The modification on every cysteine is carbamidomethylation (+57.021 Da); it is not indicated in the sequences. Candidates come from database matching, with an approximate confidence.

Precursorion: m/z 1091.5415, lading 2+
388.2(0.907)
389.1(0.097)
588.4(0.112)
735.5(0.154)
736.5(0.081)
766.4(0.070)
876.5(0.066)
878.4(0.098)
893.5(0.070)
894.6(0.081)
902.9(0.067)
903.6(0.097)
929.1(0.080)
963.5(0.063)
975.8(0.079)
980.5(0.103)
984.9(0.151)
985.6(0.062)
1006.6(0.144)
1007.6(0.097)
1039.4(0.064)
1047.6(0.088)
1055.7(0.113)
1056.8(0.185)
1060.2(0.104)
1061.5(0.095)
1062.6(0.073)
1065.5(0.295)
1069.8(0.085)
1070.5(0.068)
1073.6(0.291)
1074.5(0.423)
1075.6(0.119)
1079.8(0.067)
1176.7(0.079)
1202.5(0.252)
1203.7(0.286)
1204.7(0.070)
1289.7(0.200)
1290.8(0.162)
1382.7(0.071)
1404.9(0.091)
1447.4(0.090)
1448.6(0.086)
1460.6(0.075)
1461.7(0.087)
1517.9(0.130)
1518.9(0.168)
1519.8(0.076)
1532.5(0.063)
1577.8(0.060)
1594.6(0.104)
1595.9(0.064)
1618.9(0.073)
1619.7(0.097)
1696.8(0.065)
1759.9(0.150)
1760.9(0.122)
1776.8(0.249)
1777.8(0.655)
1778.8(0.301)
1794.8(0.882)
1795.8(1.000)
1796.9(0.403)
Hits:
* ITYGETGGNSPVQE[+14.0157]FTVPGSK 0.90
Molecular formula: C96H148N24O34
Bonds covered: 12 of 20
Protein match: Fibronectin (FN1, P02751)
Residues: 1571-1591
Protein's organism: Homo sapiens
Measured neutral mass: 2181.068 Da
Annotated peaks:
388.2,y(4)
389.1,y(4) iso1
588.4,y(6)
735.5,y(7)
736.5,y(7) iso1
876.5,b(9)-NH3
878.4,y(8)
893.5,b(9)
902.9,y(18)(2+)
963.5,b(10)-NH3
980.5,b(10)
984.9,y(19)(2+)
1006.6,y(9)
1007.6,y(9) iso1
1176.7,b(12)
1202.5,y(11)
1289.7,y(12)
1290.8,y(12) iso1
1460.6,y(14)
1517.9,y(15)
1577.8,b(15)-NH3
1594.6,b(15)
1618.9,y(16)
1776.8,b(17)-H2O
1777.8,b(17)-NH3
1778.8,b(17)-NH3 iso1
1794.8,b(17)
1795.8,b(17) iso1

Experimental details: The sample comes from Homo sapiens. Conditions of this sample: clinical group: herniated disc. The protein sample was treated with trypsin for digestion. Acquired on LTQ Orbitrap Velos with CID. Expect fragment mass errors of up to 0.5 m/z.